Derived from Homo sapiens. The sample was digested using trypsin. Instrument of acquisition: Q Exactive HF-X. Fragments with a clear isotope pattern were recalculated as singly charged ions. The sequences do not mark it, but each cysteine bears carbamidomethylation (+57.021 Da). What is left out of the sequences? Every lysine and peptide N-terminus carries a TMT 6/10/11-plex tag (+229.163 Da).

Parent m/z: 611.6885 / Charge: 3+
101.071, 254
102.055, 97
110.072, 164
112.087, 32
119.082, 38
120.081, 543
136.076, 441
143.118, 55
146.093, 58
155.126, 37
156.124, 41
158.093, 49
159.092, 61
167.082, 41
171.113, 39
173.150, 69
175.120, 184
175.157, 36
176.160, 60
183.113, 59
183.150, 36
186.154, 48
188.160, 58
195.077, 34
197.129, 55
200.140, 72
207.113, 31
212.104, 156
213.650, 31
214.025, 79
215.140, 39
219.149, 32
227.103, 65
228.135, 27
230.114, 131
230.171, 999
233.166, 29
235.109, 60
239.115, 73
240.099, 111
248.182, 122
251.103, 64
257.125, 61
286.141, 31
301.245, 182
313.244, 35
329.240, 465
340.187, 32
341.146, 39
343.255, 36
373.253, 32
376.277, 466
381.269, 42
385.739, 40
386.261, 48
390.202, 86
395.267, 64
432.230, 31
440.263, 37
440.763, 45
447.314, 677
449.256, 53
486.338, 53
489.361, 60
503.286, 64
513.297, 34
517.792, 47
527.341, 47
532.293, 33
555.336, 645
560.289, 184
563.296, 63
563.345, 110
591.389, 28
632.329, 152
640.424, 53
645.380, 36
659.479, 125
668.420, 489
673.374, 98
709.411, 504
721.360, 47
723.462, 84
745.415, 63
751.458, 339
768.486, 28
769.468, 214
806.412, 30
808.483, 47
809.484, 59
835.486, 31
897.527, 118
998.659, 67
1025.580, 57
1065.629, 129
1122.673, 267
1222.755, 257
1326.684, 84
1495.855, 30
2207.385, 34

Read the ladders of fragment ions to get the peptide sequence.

Precursor at m/z 611.6885 and 3+, hence neutral mass 1832.044 Da.

y series, reading in from the C-terminus, initial value water plus a proton (19.018):
y1 376.277: +357.259 = K(+229.16)
y2 447.314: +71.037 = A
y4 709.411: +262.097 = possibly D + F, or M + M (order not shown)
y5 808.483: +99.072 = V
MH+ - last y ion: 1024.57 = an unresolved gap

b series, read from the N-terminus, starting from a proton (1.007):
b1 329.240: +328.233 = V with the terminal +229.16
b3 555.336: +226.096 = possibly E + P (order not shown)
b4 668.420: +113.084 = L/I
b5 769.468: +101.048 = T
b6 897.527: +128.059 = Q
b7 1025.580: +128.053 = Q

Partial sequence: V<226.096>LTQQV<262.097>AK. Leu and Ile weigh the same, so both are written L.

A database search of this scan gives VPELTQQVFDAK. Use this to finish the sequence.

Gap 226.096 -> PE (226.095)
Gap 262.097 -> FD (262.095)
Peptide mass: 1832.045 Da (calculated).

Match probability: 99%
Fragment annotation:
230.171	intact tag
447.314	y2+
555.336	b3+
120.081	imm F
709.411	y4+
668.420	b4+
376.277	y1+
329.240	b1+
751.458	b5-H2O+
101.071	imm Q
769.468	b5+
301.245	a1+
897.527	b6+
102.055	imm E
1025.580	b7+
640.424	a4+
527.341	a3+
808.483	y5+
340.187	PEL internal